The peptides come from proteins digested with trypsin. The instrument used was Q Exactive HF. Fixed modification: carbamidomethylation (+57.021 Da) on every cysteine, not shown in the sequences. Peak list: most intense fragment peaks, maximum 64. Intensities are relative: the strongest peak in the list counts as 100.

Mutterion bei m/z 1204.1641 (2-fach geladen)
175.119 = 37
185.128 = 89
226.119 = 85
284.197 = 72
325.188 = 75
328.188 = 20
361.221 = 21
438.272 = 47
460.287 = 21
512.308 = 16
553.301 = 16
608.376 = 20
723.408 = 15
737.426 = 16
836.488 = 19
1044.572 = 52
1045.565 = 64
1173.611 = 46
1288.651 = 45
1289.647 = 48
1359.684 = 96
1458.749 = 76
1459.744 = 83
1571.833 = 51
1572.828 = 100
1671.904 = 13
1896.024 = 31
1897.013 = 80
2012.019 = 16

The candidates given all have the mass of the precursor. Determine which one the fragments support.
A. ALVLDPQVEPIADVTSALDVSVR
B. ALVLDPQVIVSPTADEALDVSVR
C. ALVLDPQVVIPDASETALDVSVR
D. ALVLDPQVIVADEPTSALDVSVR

Option D: ALVLDPQVIVADEPTSALDVSVR. Per candidate, the matched b and y ions number 10 for A, 12 for B, 11 for C and 15 for D.

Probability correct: 99%
Fragment ions:
- y1, 175.119
- b2, 185.128
- internal-PQ, 226.119
- b3, 284.197
- internal-PQV, 325.188
- internal-VLD, 328.188
- y3, 361.221
- internal-PQVI, 438.272
- y4, 460.287
- b5, 512.308
- internal-PQVIVA, 608.376
- b7, 737.426
- b8, 836.488
- y10, 1044.572
- y11, 1173.611
- y12, 1288.651
- y12 iso1, 1289.647
- y13, 1359.684
- y14, 1458.749
- y14 iso1, 1459.744
- y15, 1571.833
- y18, 1896.024